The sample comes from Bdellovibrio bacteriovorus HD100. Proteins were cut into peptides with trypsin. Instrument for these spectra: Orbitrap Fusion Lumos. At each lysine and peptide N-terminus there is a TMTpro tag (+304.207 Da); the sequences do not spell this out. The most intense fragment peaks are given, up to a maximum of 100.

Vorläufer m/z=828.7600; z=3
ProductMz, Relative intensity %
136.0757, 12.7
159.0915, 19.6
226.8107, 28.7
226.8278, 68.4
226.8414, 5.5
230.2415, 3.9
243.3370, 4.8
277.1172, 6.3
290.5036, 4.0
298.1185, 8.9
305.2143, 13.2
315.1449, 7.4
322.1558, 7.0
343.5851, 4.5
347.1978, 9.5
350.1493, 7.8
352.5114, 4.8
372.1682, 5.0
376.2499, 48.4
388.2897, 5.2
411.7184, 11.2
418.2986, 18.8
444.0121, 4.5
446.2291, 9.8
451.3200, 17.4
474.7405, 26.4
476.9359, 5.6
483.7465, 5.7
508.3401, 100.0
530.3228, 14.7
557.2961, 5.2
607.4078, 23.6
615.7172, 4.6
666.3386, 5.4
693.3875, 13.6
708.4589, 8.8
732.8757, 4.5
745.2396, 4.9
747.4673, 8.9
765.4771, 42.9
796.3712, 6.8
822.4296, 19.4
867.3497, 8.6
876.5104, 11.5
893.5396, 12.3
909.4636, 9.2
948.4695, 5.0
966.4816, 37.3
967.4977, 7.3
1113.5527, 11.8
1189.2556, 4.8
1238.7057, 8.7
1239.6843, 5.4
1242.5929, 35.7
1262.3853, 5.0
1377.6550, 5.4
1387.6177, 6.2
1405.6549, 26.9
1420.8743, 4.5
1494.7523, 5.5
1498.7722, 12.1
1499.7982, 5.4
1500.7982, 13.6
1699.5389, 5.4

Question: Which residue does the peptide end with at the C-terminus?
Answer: Lysine, symbol K.

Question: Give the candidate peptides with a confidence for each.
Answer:
- APGYESGFEYWQGTVGK (prob. 0.99)

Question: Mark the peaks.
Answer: 136.0757 (Y immonium) | 159.0915 (W immonium) | 277.1172 (int. FE) | 305.2143 (intact tag) | 315.1449 (int. WQ) | 322.1558 (int. YW-CO) | 350.1493 (int. YW) | 372.1682 (int. WQG) | 376.2499 (b1+) | 451.3200 (y1+) | 508.3401 (y2+) | 530.3228 (b3+) | 607.4078 (y3+) | 693.3875 (b4+) | 708.4589 (y4+) | 747.4673 (y5-H2O+) | 765.4771 (y5+) | 822.4296 (b5+) | 876.5104 (y6-NH3+) | 893.5396 (y6+) | 909.4636 (b6+) | 948.4695 (b7-H2O+) | 966.4816 (b7+) | 1113.5527 (b8+) | 1242.5929 (b9+) | 1377.6550 (a10+) | 1405.6549 (b10+)

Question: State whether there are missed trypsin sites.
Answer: Count: 0.

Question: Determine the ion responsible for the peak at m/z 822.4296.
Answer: The peak at m/z 822.4296 is assigned to b5+, which represents the first 5 residues (APGYE), charge 1+.

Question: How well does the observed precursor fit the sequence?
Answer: The theoretical m/z is 828.7612, which gives an error of -1.5 ppm.